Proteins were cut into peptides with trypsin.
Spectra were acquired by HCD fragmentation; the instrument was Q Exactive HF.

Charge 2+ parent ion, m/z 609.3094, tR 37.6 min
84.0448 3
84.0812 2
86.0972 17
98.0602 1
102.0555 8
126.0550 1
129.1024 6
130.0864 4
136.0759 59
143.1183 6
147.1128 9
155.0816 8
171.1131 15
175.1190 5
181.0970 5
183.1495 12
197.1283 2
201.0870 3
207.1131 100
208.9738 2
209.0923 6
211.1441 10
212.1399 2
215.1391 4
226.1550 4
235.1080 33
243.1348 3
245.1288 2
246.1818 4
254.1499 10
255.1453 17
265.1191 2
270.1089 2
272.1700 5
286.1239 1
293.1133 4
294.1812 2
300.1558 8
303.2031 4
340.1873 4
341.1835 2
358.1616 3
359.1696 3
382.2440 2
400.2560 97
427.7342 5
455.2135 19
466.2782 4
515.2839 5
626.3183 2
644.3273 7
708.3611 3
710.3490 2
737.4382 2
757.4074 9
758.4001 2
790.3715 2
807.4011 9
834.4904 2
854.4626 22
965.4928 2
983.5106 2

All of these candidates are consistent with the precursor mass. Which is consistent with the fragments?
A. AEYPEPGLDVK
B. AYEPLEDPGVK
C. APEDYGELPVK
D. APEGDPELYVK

Answer: B

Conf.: 99%
Peak assignments:
207.1131 → a2
400.2560 → y4
136.0759 → immonium Y
235.1080 → b2
854.4626 → y8
455.2135 → int(PLED)
86.0972 → immonium L/I
183.1495 → int(PL-28)
211.1441 → int(PL)
254.1499 → int(PGV)
147.1128 → y1
757.4074 → y7
155.0816 → int(PG)
102.0555 → immonium E
644.3273 → y6
129.1024 → y1-18
515.2839 → y5
427.7342 → y8^2+
303.2031 → y3
215.1391 → int(LE-28)
340.1873 → int(EPL)
130.0864 → y1-17
293.1133 → int(YE)
246.1818 → y2
243.1348 → int(LE)
84.0448 → immonium E-18
358.1616 → int(LED)
84.0812 → immonium K-17
965.4928 → y9-18
265.1191 → int(YE-28)
382.2440 → y4-18
983.5106 → y9
270.1089 → int(DPG)
626.3183 → y6-18